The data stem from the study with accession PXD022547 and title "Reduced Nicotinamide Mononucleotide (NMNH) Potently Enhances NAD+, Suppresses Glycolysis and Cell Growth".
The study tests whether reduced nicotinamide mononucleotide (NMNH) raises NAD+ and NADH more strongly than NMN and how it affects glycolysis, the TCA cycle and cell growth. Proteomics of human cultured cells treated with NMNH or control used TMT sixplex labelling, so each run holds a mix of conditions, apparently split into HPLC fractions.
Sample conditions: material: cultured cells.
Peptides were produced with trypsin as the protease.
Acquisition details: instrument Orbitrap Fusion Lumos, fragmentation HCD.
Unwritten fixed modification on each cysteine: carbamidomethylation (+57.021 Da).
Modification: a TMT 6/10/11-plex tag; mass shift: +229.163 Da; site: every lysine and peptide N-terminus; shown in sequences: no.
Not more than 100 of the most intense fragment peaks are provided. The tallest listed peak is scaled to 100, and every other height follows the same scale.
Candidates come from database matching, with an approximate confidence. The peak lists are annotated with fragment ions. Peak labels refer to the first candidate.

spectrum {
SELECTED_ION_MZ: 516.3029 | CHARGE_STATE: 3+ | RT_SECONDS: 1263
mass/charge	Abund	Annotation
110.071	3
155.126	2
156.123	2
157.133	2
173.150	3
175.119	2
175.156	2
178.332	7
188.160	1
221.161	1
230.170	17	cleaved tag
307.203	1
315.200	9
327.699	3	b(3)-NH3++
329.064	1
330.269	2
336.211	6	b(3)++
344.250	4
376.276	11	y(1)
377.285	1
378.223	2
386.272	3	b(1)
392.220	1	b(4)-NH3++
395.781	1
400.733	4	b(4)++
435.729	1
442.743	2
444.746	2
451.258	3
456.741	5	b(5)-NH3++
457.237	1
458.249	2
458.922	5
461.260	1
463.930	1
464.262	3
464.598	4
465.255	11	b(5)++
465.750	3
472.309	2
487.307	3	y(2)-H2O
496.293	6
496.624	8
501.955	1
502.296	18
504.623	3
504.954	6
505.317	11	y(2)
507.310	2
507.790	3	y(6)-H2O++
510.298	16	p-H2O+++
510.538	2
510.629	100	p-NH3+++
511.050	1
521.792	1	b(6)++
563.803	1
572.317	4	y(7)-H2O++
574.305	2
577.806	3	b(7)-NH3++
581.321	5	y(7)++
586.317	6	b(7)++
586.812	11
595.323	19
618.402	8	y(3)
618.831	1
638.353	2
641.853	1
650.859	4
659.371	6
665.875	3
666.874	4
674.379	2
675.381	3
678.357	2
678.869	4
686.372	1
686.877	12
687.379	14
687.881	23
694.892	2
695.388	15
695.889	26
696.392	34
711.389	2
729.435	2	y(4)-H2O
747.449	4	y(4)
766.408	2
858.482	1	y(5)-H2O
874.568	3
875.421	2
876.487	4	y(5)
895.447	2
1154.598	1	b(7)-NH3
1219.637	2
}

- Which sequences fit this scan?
  REREEIEK, almost certain, 99%

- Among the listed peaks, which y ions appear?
  y1, y2, y3, y4, y5 and y7.

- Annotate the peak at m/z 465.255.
  The ion b(5)++ gives the peak at m/z 465.255; it corresponds to the first 5 residues (REREE), charge 2+.